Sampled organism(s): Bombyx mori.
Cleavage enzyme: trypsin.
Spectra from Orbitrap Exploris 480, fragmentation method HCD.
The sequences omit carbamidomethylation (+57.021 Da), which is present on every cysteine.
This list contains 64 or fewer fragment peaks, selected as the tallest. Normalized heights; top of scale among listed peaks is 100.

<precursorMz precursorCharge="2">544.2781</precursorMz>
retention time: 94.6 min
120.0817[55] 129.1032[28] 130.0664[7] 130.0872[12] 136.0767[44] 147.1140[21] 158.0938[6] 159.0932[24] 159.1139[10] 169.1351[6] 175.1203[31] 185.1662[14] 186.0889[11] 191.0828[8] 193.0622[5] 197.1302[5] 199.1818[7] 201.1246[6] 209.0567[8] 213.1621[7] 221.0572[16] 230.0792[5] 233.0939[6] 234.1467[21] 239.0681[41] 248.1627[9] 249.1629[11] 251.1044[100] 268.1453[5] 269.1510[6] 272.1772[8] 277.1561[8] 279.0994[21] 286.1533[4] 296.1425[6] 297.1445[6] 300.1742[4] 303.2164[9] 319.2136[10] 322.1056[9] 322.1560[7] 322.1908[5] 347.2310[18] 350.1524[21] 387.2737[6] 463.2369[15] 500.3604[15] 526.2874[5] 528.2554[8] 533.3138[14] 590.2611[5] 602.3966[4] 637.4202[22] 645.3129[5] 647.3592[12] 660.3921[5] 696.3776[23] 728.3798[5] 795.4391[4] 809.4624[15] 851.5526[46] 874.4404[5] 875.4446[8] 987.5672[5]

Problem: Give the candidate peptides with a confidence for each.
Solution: {"DYIYWISK": "99%"}

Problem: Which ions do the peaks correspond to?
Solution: y1 at 147.1140, y2 at 234.1467, y3 at 347.2310, y4 at 533.3138, y5 at 696.3776, y6 at 809.4624, b2 at 279.0994, y1-H2O at 129.1032, y1-NH3 at 130.0872, a2 at 251.1044, int(IYW) at 463.2369, imm. Y at 136.0767, imm. W at 159.0932